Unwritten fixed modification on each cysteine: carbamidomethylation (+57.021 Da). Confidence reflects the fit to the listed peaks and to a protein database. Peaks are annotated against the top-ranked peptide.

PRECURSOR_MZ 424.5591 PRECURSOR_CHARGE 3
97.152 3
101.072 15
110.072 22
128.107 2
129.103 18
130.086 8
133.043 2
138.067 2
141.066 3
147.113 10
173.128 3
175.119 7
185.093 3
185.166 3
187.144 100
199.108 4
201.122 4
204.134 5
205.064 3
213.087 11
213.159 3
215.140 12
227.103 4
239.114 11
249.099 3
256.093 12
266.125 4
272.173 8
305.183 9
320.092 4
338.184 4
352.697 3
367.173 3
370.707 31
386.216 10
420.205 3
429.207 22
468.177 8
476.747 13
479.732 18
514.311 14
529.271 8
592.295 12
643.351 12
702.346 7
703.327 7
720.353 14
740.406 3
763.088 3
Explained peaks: y1 +K = 147.113 | y2 +G = 204.134 | y3 +T = 305.183 | y6 +TGE = 592.295 | y7 +Q = 720.353 | y8 2+ +H = 429.207 | y9 2+ +T = 479.732 | y10 2+ +V = 529.271 | b2 +TL = 215.140 | y1-H2O = 129.103 | y1-NH3 = 130.086 | y7-H2O = 702.346 | y7-NH3 = 703.327 | y8-H2O 2+ = 420.205 | a2 = 187.144 | int(VT-CO) = 173.128 | int(LV-CO) = 185.166 | int(VT) = 201.122 | int(LV) = 213.159 | int(TH) = 239.114 | int(HQ) = 266.125 | int(VTH) = 338.184 | int(THQ) = 367.173 | Q immonium = 101.072 | H immonium = 110.072
Call: TLVTHQTGETGK
ID confidence: 0.99
Also possible: n/a
Modifications: none
Chemical formula: C53H90N16O20
Theoretical neutral mass: 1270.6517 Da
Precursor error: +2.9 ppm
Cleavages seen: 8 of 11
Protein: Succinate--CoA ligase [ADP-forming] subunit beta (sucC, A1AZH7)
Position in protein: 90-101
Measured neutral mass: 1270.655 Da
Likely also present: M(+15.99)GDPDPEKNPR/3 at m/z 424.53, with y1 = 175.119 | b2 = 205.064 | y2 = 272.173 | b3 = 320.092 | y3 = 386.216 | y4 = 514.311 | y5 = 643.351 | y6 = 740.406

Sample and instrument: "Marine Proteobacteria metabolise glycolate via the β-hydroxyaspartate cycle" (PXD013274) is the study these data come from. organism=Paracoccus denitrificans PD1222. Recorded for this sample: strain: PD1222; material: cells; time: mid-exponential phase; extract: SDS lysate, tryptic peptides (SP3). Proteolysis: trypsin. These spectra were measured on Q Exactive.